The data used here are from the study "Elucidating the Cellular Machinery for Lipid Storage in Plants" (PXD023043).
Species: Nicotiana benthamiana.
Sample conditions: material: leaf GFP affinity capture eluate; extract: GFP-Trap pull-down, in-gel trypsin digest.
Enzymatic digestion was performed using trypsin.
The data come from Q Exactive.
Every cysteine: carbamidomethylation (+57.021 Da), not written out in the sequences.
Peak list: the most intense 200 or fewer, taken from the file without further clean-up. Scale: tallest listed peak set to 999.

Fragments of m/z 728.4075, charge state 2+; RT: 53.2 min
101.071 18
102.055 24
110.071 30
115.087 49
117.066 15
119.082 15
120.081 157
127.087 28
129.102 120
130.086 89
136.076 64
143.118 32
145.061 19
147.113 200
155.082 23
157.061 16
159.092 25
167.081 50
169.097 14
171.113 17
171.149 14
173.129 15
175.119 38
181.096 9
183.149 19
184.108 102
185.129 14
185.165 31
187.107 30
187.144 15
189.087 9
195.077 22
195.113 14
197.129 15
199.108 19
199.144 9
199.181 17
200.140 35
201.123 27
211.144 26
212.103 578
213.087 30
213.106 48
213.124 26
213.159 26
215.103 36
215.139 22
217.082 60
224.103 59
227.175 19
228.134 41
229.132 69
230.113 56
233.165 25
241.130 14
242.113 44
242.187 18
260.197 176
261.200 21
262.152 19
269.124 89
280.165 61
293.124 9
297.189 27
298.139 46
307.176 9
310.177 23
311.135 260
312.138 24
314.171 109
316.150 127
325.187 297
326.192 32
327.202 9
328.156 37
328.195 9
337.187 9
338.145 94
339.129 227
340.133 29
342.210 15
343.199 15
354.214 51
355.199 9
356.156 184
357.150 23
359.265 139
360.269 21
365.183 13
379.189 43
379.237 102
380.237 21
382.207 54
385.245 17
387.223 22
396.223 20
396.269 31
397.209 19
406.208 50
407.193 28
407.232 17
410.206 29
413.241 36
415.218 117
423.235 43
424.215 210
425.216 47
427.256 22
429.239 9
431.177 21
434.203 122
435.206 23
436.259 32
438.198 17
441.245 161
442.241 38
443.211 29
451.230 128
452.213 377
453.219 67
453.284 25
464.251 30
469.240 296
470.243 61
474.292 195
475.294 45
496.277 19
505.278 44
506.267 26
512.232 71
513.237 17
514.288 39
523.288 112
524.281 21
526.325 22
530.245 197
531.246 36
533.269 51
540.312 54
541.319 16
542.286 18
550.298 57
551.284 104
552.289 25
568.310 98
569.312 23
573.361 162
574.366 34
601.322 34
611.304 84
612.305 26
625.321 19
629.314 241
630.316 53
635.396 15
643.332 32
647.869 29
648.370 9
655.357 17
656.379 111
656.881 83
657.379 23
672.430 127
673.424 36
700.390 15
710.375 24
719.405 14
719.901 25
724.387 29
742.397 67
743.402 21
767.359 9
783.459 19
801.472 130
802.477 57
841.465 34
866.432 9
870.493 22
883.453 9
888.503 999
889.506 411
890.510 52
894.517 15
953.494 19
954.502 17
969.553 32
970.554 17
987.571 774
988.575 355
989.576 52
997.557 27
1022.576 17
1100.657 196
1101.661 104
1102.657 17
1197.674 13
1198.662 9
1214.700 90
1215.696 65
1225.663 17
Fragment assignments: 147.113 y1 +K | 260.197 y2 +I | 359.265 y3 +V | 474.292 y4 +D | 573.361 y5 +V | 672.430 y6 +V | 801.472 y7 +E | 888.503 y8 +S | 987.571 y9 +V | 1100.657 y10 +L | 1214.700 y11 +N | 656.379 y12^2 +P | 145.061 b2 +SG | 242.113 b3 +P | 356.156 b4 +N | 469.240 b5 +L | 568.310 b6 +V | 883.453 b9 +SEV | 129.102 y1-H2O | 130.086 y1-NH3 | 242.187 y2-H2O | 783.459 y7-H2O | 870.493 y8-H2O | 969.553 y9-H2O | 1197.674 y11-NH3 | 647.869 y12-NH3^2 | 224.103 b3-H2O | 338.145 b4-H2O | 339.129 b4-NH3 | 451.230 b5-H2O | 452.213 b5-NH3 | 550.298 b6-H2O | 551.284 b6-NH3 | 767.359 b8-NH3 | 866.432 b9-NH3 | 117.066 a2 | 441.245 a5 | 540.312 a6 | 719.405 precursor-H2O^2 | 127.087 internal GP-CO | 155.082 internal GP | 169.097 internal VS-H2O | 171.149 internal VV-CO | 184.108 internal PN-CO | 185.165 internal LV-CO | 187.107 internal VS | 189.087 internal SE-CO | 199.144 internal VV | 200.140 internal NL-CO | 212.103 internal PN | 213.159 internal LV | 215.103 internal VD | 217.082 internal SE | 228.134 internal NL | 269.124 internal GPN | 298.139 internal VSE-H2O | 314.171 internal VVD | 316.150 internal VSE | 325.187 internal PNL | 327.202 internal NLV | 382.207 internal GPNL | 413.241 internal VVDV | 415.218 internal VSEV | 427.256 internal VDVI | 443.211 internal EVVD | 102.055 imm. E | 213.106 internal PN 13C | 261.200 y2 13C | 326.192 internal PNL 13C | 340.133 b4-NH3 13C | 360.269 y3 13C | 453.219 b5-NH3 13C | 470.243 b5 13C | 475.294 y4 13C | 541.319 a6 13C | 552.289 b6-NH3 13C | 569.312 b6 13C | 574.366 y5 13C | 648.370 y12-NH3^2 13C | 656.881 y12^2 13C | 657.379 y12^2 13C2 | 802.477 y7 13C | 889.506 y8 13C | 890.510 y8 13C2 | 970.554 y9-H2O 13C | 988.575 y9 13C | 989.576 y9 13C2 | 1101.661 y10 13C | 1102.657 y10 13C2 | 1215.696 y11 13C
Potential peptides:
- SGPNLVSEVVDVIK 99%
PTMs: none
Theoretical neutral mass: 1454.7981 Da
Intensity explained: 69%
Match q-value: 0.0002
Neutral mass: 1454.800 Da
Order not shown by the fragments: S1-G2